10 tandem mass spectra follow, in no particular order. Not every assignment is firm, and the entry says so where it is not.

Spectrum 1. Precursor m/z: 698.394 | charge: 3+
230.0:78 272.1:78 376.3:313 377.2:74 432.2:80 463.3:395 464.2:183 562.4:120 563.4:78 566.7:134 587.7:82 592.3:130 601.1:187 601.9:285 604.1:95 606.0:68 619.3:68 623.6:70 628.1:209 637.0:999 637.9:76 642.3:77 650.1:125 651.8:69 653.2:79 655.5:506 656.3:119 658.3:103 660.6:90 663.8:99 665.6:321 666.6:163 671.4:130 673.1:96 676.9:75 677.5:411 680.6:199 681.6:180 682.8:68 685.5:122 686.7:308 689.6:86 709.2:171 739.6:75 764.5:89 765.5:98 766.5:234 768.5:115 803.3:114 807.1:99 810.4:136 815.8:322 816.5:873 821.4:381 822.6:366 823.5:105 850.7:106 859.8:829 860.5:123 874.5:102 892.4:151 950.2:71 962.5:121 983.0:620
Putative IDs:
1. K[TMT6plex]ADIGVAM[Oxidation]GIAGSDVSK[TMT6plex]: 85%
2. [TMT6plex]-KADIGVAM[Oxidation]GIAGSDVSK[TMT6plex]: 5%
Mods: a TMT 6/10/11-plex tag on K1, oxidation on M8 and a TMT 6/10/11-plex tag on K17
Elemental formula: C84[13C]8H159N21[15N]2O29S
Theoretical neutral mass: 2092.1604 Da
Intensity explained: 43%
Peak annotations, assuming the first: 376.3 y1 +K[TMT6plex]; 463.3 y2 +S; 562.4 y3 +V; 677.5 y4 +D; 764.5 y5 +S; 821.4 y6 +G; 892.4 y7 +A; 637.0 b11^2; 665.6 b12^2 +G; 709.2 b13^2 +S; 815.8 b15^2 +DV; 859.8 b16^2 +S; 874.5 y7-H2O; 592.3 b10-H2O^2; 628.1 b11-H2O^2; 807.1 b15-H2O^2; 766.5 b14^2 or y14-H2O^2; 377.2 y1+i

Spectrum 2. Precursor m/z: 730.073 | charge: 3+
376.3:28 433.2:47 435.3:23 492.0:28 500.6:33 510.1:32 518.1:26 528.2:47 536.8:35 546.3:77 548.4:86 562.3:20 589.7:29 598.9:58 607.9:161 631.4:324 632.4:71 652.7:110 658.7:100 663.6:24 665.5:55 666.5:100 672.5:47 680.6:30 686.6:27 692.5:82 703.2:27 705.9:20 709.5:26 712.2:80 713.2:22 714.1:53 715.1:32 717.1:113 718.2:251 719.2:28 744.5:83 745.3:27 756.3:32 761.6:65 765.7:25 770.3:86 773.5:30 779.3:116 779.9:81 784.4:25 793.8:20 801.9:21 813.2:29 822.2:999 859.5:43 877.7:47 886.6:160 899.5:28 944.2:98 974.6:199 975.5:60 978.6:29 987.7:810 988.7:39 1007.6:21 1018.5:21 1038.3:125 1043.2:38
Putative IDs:
1. ITSDEPLTK[TMT6plex]DDIPVFLR: 99%
Mods: a TMT 6/10/11-plex tag on K9
Elemental formula: C96[13C]4H163N22[15N]O31
Theoretical neutral mass: 2187.1990 Da
Intensity explained: 71%
Peak annotations: 435.3 y3 +FLR; 631.4 y5 +PV; 744.5 y6 +I; 859.5 y7 +D; 974.6 y8 +D; 666.5 y9^2 +K[TMT6plex]; 717.1 y10^2 +T; 773.5 y11^2 +L; 822.2 y12^2 +P; 548.4 y12^3; 886.6 y13^2 +E; 944.2 y14^2 +D; 987.7 y15^2 +S; 658.7 y15^3; 1038.3 y16^2 +T; 692.5 y16^3; 546.3 b5; 756.3 b7 +PL; 607.9 b9^2 +TK[TMT6plex]; 665.5 b10^2 +D; 779.3 b12^2 +DI; 1007.6 b16^2; 770.3 b12-H2O^2; 632.4 y5+i; 745.3 y6+i; 975.5 y8+i

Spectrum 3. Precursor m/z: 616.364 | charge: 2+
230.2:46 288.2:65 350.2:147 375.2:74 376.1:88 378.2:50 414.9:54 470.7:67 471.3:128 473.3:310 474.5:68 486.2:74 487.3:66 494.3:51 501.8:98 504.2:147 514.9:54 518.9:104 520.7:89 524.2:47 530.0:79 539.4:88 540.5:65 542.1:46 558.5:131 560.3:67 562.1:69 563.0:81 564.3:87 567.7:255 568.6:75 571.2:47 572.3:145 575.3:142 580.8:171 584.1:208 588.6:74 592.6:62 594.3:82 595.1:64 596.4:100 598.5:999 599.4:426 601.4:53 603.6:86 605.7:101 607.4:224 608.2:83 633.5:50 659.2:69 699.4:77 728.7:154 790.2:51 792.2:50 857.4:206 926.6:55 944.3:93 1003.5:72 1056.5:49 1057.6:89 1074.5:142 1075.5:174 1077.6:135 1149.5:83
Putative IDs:
1. K[TMT6plex]IQEESLR: 80%
Peak annotations: 288.2 y2 +LR; 375.2 y3 +S; 504.2 y4 +E; 471.3 b2 +K[TMT6plex]I; 728.7 b4 +QE; 857.4 b5 +E; 944.3 b6 +S; 1057.6 b7 +L; 486.2 y4-H2O; 926.6 b6-H2O; 607.4 parent-H2O^2

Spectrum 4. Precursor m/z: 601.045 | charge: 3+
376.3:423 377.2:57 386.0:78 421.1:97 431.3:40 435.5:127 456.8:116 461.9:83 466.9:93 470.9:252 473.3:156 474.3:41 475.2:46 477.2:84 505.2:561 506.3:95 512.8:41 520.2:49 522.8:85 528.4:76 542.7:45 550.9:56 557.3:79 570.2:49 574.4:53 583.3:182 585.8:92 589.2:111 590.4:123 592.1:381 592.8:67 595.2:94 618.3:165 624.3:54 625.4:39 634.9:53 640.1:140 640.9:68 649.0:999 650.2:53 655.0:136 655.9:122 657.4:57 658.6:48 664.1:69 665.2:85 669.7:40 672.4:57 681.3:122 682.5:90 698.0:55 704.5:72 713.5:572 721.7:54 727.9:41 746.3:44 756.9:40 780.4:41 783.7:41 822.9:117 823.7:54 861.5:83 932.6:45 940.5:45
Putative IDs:
1. K[TMT6plex]LVSIVADQLEK[TMT6plex]: 90%
2. [TMT6plex]-KLVSIVADQLEK[TMT6plex]: 10%
Mods: a TMT 6/10/11-plex tag on K1 and a TMT 6/10/11-plex tag on K12
Elemental formula: C76[13C]8H147N17[15N]2O23
Theoretical neutral mass: 1800.1126 Da
Intensity explained: 61%
Peak annotations, assuming the first: 376.3 y1 +K[TMT6plex]; 505.2 y2 +E; 618.3 y3 +L; 746.3 y4 +Q; 861.5 y5 +D; 932.6 y6 +A; 466.9 y6^2; 570.2 b3 +K[TMT6plex]LV; 657.4 b4 +S; 435.5 b6^2 +IV; 940.5 b7 +A; 470.9 b7^2; 528.4 b8^2 +D; 592.1 b9^2 +Q; 649.0 b10^2 +L; 713.5 b11^2 +E; 461.9 b7-H2O^2; 583.3 b9-H2O^2; 640.1 b10-H2O^2; 595.2 parent-H2O^3; 377.2 y1+i; 506.3 y2+i

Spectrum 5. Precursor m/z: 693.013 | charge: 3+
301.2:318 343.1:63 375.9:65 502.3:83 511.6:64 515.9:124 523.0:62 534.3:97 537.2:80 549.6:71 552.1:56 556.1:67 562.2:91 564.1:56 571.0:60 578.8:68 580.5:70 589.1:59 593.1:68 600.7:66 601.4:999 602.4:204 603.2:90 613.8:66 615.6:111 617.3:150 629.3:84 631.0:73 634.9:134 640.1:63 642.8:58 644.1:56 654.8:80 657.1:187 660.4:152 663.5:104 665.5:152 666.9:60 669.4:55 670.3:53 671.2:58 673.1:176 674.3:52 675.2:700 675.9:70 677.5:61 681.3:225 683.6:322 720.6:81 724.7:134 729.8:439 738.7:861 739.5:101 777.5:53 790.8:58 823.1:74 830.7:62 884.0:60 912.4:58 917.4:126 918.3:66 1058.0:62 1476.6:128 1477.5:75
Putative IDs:
1. SRPTSEGSDIESTEPQK[TMT6plex]: 75%
Peak annotations: 601.4 y3 +PQK[TMT6plex]; 301.2 y3^2; 515.9 b10^2; 580.5 b11^2 +E; 674.3 b13^2 +ST; 1476.6 b14 +E; 738.7 b14^2; 629.3 y9-H2O^2; 673.1 y10-H2O^2; 665.5 b13-H2O^2; 729.8 b14-H2O^2; 917.4 b9 or y15^2; 602.4 y3+i; 1477.5 b14+i

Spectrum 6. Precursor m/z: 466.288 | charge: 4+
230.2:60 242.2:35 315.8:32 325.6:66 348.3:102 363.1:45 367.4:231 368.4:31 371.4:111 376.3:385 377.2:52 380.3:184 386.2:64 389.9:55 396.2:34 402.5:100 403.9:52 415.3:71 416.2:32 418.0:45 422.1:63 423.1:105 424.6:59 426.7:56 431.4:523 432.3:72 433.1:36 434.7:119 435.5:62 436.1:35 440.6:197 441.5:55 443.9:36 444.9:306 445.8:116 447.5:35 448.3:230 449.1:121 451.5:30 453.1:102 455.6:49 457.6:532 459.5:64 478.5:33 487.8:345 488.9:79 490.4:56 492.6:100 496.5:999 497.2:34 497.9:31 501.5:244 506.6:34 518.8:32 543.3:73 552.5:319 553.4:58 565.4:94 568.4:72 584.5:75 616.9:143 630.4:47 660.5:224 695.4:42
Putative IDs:
1. K[TMT6plex]GQSEEIQK[TMT6plex]K[TMT6plex]: 90%
2. [TMT6plex]-KGQSEEIQK[TMT6plex]K[TMT6plex]: 5%
Mods: a TMT 6/10/11-plex tag on K1, a TMT 6/10/11-plex tag on K9 and a TMT 6/10/11-plex tag on K10
Elemental formula: C73[13C]12H147N18[15N]3O24
Theoretical neutral mass: 1861.1241 Da
Intensity explained: 54%
Peak annotations, assuming the first: 376.3 y1 +K[TMT6plex]; 367.4 y2^2 +K[TMT6plex]; 431.4 y3^2 +Q; 487.8 y4^2 +I; 552.5 y5^2 +E; 616.9 y6^2 +E; 660.5 y7^2 +S; 415.3 b2 +K[TMT6plex]G; 630.4 b4 +QS; 380.3 b5^2 +E; 444.9 b6^2 +E; 501.5 b7^2 +I; 565.4 b8^2 +Q; 496.5 b9^3 +K[TMT6plex]; 371.4 b5-H2O^2; 377.2 y1+i

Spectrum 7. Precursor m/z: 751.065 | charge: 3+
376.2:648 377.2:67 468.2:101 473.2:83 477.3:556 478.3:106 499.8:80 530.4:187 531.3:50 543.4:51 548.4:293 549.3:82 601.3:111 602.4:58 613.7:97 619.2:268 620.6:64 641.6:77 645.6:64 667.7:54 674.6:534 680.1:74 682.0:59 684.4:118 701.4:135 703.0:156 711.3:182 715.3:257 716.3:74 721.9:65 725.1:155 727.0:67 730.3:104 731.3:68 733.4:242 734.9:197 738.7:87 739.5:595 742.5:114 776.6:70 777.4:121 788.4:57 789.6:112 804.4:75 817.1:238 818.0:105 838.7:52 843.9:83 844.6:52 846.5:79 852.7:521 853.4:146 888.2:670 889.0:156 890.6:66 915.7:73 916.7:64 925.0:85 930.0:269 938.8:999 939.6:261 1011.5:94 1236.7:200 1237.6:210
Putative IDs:
1. LVSQDNFGFDLPAVEAATK[TMT6plex]: 90%
Mods: a TMT 6/10/11-plex tag on K19
Elemental formula: C99[13C]4H160N23[15N]O32
Theoretical neutral mass: 2250.1735 Da
Intensity explained: 46%
Peak annotations: 376.2 y1 +K[TMT6plex]; 477.3 y2 +T; 548.4 y3 +A; 543.4 b5; 804.4 b7 +NF; 1236.7 b11; 703.0 b13^2 +PA; 817.1 b15^2 +VE; 852.7 b16^2 +A; 888.2 b17^2 +A; 938.8 b18^2 +T; 601.3 y4-H2O; 730.3 y5-H2O; 619.2 y4 or b11^2; 377.2 y1+i; 478.3 y2+i; 549.3 y3+i

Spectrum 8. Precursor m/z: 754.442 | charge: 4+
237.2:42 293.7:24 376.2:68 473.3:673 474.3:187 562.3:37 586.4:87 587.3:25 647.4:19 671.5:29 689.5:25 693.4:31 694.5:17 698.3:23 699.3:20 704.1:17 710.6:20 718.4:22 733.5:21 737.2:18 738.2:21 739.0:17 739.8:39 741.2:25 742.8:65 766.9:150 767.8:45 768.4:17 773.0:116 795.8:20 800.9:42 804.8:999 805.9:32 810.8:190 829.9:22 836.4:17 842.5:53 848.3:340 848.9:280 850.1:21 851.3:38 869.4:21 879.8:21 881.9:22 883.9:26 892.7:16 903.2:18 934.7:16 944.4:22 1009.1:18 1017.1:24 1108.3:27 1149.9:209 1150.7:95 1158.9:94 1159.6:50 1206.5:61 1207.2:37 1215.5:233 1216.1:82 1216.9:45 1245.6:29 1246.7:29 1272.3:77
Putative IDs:
1. ALGLGVEQLPVVFEDVVLHQATILPK[TMT6plex]: 80%
Peak annotations: 376.2 y1 +K[TMT6plex]; 473.3 y2 +P; 237.2 y2^2; 586.4 y3 +L; 293.7 y3^2; 768.4 b8; 1108.3 b21^2; 1158.9 b22^2 +T; 1215.5 b23^2 +I; 1149.9 b22-H2O^2; 474.3 y2+i; 587.3 y3+i

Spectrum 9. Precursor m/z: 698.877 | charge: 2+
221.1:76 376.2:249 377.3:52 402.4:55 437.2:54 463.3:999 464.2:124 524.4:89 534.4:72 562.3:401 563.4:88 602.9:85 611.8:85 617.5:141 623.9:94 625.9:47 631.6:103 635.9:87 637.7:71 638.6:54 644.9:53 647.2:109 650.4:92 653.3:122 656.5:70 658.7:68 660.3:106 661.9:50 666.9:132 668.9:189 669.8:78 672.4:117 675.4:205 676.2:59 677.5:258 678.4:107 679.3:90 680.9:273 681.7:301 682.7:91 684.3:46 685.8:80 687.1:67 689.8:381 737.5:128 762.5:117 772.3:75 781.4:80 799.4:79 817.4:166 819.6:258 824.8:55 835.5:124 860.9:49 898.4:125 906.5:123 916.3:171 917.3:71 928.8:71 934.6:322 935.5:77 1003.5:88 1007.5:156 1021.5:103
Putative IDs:
1. SSSQTSGSLVSK[TMT6plex]: 99%
Mods: a TMT 6/10/11-plex tag on K12
Elemental formula: C54[13C]4H102N15[15N]O23
Theoretical neutral mass: 1395.7408 Da
Intensity explained: 48%
Peak annotations: 376.2 y1 +K[TMT6plex]; 463.3 y2 +S; 562.3 y3 +V; 675.4 y4 +L; 762.5 y5 +S; 819.6 y6 +G; 906.5 y7 +S; 1007.5 y8 +T; 611.8 y10^2 +SQ; 835.5 b9; 934.6 b10 +V; 1021.5 b11 +S; 817.4 b9-H2O; 1003.5 b11-H2O; 689.8 parent-H2O^2; 377.3 y1+i; 464.2 y2+i; 563.4 y3+i; 935.5 b10+i

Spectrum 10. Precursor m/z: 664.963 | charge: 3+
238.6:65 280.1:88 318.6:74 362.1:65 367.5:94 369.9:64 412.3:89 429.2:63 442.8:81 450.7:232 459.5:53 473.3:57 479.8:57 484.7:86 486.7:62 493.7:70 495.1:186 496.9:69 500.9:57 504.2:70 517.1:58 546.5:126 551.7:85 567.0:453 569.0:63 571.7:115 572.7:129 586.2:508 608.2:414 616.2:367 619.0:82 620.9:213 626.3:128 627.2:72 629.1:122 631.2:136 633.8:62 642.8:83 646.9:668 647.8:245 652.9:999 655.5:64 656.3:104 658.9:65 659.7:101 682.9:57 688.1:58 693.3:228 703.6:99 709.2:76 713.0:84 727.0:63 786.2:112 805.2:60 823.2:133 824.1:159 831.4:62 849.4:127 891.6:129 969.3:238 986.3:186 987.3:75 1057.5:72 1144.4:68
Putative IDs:
1. SDK[TMT6plex]DSSSAYNTGESC[Carbamidomethyl]R: 99%
Mods: a TMT 6/10/11-plex tag on K3 and carbamidomethylation on C15
Elemental formula: C75[13C]4H126N23[15N]O34S
Theoretical neutral mass: 1991.8694 Da
Intensity explained: 39%
Peak annotations: 608.2 y5; 709.2 y6 +T; 823.2 y7 +N; 412.3 y7^2; 986.3 y8 +Y; 493.7 y8^2; 1057.5 y9 +A; 1144.4 y10 +S; 572.7 y10^2; 616.2 y11^2 +S; 659.7 y12^2 +S; 849.4 b6; 504.2 b8^2 +SA; 586.2 b9^2 +Y; 642.8 b10^2 +N; 693.3 b11^2 +T; 786.2 b13^2 +GE; 805.2 y7-H2O; 969.3 y8-NH3; 484.7 y8-H2O^2; 831.4 b6-H2O; 633.8 b10-H2O^2; 713.0 b12-H2O^2; 658.9 parent-H2O^3; 987.3 y8+i

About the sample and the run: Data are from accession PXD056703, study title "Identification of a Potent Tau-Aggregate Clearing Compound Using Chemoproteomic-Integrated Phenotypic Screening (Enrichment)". Sample: Homo sapiens. Conditions of this sample: strain: SH-SY5Y; material: cell lysate; extract: streptavidin enrichment of probe-labelled proteins. The peptides come from proteins digested with trypsin. Instrument: Orbitrap Fusion Lumos; fragmentation: CID. Fragments were measured at unit resolution, so match them within 0.5 m/z.